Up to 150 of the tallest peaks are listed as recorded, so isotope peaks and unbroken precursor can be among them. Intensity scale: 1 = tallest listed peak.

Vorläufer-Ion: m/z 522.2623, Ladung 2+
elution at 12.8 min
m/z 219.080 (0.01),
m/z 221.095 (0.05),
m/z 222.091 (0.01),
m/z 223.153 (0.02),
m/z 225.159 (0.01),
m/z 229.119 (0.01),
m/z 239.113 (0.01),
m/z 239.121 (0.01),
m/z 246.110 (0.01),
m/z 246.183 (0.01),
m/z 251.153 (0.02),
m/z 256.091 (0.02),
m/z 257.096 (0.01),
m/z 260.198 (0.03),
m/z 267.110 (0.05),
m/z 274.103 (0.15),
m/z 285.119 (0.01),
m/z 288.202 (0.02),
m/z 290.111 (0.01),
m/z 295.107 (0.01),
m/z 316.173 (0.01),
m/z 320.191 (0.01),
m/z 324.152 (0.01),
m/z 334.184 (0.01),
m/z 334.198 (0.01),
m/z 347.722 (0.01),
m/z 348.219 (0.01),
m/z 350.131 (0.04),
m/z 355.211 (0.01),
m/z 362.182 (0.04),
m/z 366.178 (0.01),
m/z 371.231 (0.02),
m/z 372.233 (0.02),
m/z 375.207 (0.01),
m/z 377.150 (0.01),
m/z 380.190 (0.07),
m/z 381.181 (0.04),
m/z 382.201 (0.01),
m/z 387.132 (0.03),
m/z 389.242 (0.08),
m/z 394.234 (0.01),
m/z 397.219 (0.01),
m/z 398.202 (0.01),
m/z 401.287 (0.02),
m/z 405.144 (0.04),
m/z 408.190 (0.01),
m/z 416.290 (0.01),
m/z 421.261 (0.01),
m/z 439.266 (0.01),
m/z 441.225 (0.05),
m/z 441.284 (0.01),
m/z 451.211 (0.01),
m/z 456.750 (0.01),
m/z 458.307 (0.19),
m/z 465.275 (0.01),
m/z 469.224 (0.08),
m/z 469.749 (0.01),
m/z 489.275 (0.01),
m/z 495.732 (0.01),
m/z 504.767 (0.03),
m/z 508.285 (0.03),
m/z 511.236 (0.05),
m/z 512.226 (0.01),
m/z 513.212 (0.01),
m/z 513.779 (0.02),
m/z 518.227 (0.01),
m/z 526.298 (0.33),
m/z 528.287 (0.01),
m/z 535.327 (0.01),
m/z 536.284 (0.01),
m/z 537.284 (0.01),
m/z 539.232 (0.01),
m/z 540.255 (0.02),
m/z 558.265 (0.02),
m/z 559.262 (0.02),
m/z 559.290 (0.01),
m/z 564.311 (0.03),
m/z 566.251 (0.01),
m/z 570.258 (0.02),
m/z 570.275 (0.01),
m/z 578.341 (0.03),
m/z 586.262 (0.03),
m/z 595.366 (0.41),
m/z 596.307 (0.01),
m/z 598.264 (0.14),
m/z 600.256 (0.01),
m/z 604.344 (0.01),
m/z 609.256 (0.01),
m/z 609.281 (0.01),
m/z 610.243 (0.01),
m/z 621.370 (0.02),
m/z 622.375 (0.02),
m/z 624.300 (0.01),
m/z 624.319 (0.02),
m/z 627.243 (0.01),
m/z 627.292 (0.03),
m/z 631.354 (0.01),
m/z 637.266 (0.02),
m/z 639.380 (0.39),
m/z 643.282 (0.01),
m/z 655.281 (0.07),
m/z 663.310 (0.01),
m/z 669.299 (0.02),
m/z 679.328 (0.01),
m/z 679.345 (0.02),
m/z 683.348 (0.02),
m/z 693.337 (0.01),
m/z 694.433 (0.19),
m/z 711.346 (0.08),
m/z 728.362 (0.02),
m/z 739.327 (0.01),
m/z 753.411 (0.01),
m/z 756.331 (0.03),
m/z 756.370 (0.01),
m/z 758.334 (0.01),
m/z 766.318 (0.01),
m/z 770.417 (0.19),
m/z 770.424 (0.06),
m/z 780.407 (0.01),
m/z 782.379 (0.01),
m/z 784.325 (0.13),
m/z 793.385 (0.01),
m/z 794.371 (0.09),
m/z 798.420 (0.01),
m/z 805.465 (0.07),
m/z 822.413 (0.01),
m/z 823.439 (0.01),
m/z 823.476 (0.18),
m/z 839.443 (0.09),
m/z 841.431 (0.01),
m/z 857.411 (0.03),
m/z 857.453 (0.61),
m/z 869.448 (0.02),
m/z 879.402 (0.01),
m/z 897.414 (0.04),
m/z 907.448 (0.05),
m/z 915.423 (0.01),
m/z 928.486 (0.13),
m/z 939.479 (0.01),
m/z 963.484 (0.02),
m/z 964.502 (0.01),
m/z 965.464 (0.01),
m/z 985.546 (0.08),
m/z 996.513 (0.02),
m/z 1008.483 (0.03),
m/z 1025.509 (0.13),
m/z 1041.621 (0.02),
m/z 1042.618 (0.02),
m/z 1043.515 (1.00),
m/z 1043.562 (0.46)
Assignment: DASMLHELK (0.99)
Modifications: none; Calculated mass: 1042.5117 Da; Share of listed intensity explained: 50%; Bond coverage: 8 of 8; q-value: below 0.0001; Protein: 3-dehydroquinate synthase (aroB, B2URF8); Measured neutral mass: 1042.510 Da; Stretches of unproven order: none
Identified fragments:
260.20,y2
389.24,y3
526.30,y4
639.38,y5
320.19,y5(2+)
770.42,y6
857.45,y7
928.49,y8
274.10,b3
405.14,b4
518.23,b5
655.28,b6
784.33,b7
897.41,b8
371.23,y3-H2O
508.29,y4-H2O
621.37,y5-H2O
839.44,y7-H2O
256.09,b3-H2O
387.13,b4-H2O
637.27,b6-H2O
766.32,b7-H2O
879.40,b8-H2O
246.11,a3
377.15,a4
627.29,a6
756.33,a7
1043.52,p
362.18,int. LHE-H2O
380.19,int. LHE
469.22,int. SMLH
511.24,int. MLHE
Probably co-isolated: GYEVHGILR, 2+, precursor 522.29. Ions: y2 288.20, b3 350.13, y3 401.29, y4 458.31, b5 586.26, y5 595.37, b6 643.28, y6 694.43, b7 756.37, y7 823.48, b8 869.45

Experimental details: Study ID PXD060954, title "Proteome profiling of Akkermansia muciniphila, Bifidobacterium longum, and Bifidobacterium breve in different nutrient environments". Sample origin: Akkermansia muciniphila ATCC BAA-835. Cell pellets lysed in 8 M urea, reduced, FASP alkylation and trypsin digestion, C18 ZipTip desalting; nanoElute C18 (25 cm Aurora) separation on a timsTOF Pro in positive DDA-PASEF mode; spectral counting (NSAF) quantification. Experimental condition: strain: ATCC BAA-835; treatment: monoculture; medium: BHI base medium; material: cell pellet; time: 24 h. Proteolysis was carried out with trypsin. The instrument in this experiment was timsTOF Pro.